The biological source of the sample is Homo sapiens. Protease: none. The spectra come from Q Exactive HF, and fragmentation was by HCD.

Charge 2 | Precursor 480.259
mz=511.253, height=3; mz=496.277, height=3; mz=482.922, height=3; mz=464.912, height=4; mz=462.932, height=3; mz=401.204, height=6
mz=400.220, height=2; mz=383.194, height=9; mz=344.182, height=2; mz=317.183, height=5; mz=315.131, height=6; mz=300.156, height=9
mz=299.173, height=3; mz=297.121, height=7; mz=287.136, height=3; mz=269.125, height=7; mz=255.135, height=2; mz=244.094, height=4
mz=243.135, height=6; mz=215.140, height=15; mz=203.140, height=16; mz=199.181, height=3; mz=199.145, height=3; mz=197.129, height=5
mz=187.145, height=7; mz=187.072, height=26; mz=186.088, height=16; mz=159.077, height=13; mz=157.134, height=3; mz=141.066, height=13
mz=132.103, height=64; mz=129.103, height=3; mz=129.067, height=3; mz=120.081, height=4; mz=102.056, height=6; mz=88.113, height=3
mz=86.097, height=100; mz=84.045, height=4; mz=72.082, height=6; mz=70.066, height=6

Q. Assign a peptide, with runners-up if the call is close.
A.
#1 GELTLEGGAL (99%)

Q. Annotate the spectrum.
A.
86.10	immonium L/I
132.10	y1
187.07	b2
186.09	int GGA
203.14	y2
215.14	int LT
159.08	a2
383.19	b4-H2O
300.16	b3
187.15	int LT-CO
315.13	int EGGA
102.06	immonium E
401.20	b4
243.14	int EL
197.13	int LT-H2O
317.18	y4
244.09	int EGG
84.05	immonium E-H2O
129.07	int GA
299.17	y4-H2O
496.28	b5-H2O
344.18	int ELT

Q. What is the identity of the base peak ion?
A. What appears at m/z 86.097 is immonium L/I, namely the immonium ion of leucine or isoleucine.